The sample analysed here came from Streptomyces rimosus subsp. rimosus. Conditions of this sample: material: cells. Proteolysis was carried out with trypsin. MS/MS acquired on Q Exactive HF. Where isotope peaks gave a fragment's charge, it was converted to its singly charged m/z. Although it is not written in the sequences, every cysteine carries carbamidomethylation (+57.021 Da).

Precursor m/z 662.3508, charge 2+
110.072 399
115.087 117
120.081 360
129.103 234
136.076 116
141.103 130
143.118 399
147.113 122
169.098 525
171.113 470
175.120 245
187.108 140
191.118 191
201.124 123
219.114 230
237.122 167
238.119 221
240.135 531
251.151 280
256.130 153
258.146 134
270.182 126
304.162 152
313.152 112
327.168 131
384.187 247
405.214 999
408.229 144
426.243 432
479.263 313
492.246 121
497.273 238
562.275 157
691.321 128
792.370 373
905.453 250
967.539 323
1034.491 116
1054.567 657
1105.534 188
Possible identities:
1) AVADGDTIHGVIR [50%]
2) RPEDTRRTHR [5%]
Neutral mass: 1322.687 Da
Marked peaks (best match):
175.120	y1
967.539	y9
171.113	b2
143.118	a2
110.072	imm H